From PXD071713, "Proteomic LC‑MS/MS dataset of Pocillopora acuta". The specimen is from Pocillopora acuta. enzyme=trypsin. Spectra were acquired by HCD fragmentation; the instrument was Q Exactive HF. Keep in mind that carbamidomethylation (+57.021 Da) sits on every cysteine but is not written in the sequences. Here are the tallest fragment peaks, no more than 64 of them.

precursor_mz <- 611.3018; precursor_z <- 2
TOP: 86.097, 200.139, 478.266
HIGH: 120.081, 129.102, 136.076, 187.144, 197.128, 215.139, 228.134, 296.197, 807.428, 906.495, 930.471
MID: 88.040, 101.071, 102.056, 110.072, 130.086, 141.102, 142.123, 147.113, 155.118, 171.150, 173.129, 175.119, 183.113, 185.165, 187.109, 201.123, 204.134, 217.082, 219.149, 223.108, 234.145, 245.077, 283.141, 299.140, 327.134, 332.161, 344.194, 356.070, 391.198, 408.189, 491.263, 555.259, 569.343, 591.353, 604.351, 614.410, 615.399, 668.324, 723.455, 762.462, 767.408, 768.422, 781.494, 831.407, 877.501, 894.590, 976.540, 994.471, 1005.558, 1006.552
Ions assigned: {"immonium L/I": 86.097, "immonium F": 120.081, "y1-H2O": 129.102, "y1-NH3": 130.086, "immonium Y": 136.076, "y1": 147.113, "y2-NH3": 187.109, "a2": 200.139, "y2": 204.134, "b2": 228.134, "y4-CH4SO": 344.194, "b3": 391.198, "y4": 408.189, "y5-CH4SO": 491.263, "y5": 555.259, "y7-CH4SO": 767.408, "y7": 831.407, "y8-CH4SO": 930.471, "y8": 994.471}
Candidates, best first:
1. NIYYIFGM[+15.9949]GK (high)
Matched intensity: 47%
Cleavages seen: 6 of 9
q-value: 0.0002
Protein: Protein DD3-3 (pdam_00003549, A0A3M6V6G1)
Order taken from the database: N1-I2, Y4-I5, G7-M8